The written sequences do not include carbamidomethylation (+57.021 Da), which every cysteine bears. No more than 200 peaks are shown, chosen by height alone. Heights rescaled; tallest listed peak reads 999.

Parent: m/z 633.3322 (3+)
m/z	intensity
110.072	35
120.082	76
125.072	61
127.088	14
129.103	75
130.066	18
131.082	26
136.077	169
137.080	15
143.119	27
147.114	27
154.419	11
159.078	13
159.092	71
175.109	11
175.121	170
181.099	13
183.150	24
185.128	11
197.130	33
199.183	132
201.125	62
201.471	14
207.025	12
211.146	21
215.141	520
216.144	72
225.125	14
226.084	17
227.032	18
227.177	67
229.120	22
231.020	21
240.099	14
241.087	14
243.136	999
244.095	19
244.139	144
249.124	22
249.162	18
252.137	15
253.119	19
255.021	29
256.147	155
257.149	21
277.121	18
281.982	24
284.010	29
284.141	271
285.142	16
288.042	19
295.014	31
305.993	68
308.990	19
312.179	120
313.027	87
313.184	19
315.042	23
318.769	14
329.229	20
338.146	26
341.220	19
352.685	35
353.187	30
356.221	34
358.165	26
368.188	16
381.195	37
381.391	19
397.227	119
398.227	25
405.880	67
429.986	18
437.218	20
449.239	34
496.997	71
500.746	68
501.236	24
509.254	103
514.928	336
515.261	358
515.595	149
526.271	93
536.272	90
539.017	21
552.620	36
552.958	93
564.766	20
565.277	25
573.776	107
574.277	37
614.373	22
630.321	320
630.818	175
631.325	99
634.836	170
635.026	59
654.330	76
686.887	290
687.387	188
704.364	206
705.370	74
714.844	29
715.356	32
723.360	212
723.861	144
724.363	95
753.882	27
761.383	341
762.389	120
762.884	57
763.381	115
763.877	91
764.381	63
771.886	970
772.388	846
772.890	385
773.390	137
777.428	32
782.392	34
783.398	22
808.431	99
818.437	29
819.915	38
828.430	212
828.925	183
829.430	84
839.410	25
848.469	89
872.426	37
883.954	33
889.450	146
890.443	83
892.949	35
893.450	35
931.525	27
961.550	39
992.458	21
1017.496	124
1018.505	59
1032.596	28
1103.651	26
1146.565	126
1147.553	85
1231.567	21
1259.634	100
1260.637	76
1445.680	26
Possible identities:
- LELPWLEQQGPASHHR 99%
Elemental formula: C85H128N26O24; Monoisotopic mass: 1896.9595 Da; Mass error: +8.0 ppm; Share of listed intensity explained: 72%; Protein: Gastrin (GAST, P01350); Location: 42-57; Taxon: Homo sapiens; Neutral mass: 1896.975 Da
What each peak is: 110.072 is H immonium, 131.082 is int AS-CO, 159.078 is int AS, 159.092 is W immonium, 175.121 is y1+, 183.150 is int LP-CO, 211.146 is int LP, 215.141 is a2+, 216.144 is a2+ M+1, 225.125 is y3++, 243.136 is b2+, 244.139 is b2+ M+1, 256.147 is int PW-CO, 257.149 is int PW-CO M+1, 284.141 is int PW, 285.142 is int PW M+1, 312.179 is y2+, 313.184 is y2+ M+1, 352.685 is y6++, 353.187 is y6++ M+1, 356.221 is b3+, 381.195 is y7++, 397.227 is int LPW, 398.227 is int LPW M+1, 449.239 is y3+, 500.746 is y9-NH3++, 509.254 is y9++, 514.928 is y13+++, 515.261 is y13+++ M+1, 515.595 is y13+++ M+2, 526.271 is int ELPW, 536.272 is y4+, 552.620 is y14+++, 564.766 is y10-H2O++, 573.776 is y10++, 574.277 is y10++ M+1, 630.321 is y11++, 630.818 is y11++ M+1, 631.325 is y11++ M+2, 654.330 is int PWLEQ, 704.364 is y6+, 705.370 is y6+ M+1, 714.844 is y12-NH3++, 723.360 is y12++, 723.861 is y12++ M+1, 724.363 is y12++ M+2, 761.383 is y7+, 762.389 is y7+ M+1, 771.886 is y13++, 772.388 is y13++ M+1, 772.890 is y13++ M+2, 773.390 is y13++ M+3, 782.392 is int PWLEQQ, 783.398 is int PWLEQQ M+1, 819.915 is y14-NH3++, 828.430 is y14++, 828.925 is y14++ M+1, 829.430 is y14++ M+2, 883.954 is y15-H2O++, 889.450 is y8+, 892.949 is y15++, 893.450 is y15++ M+1, 1017.496 is y9+, 1018.505 is y9+ M+1, 1259.634 is y11+, 1260.637 is y11+ M+1

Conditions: Species of origin: Homo sapiens. The experiment used HCD for fragmentation.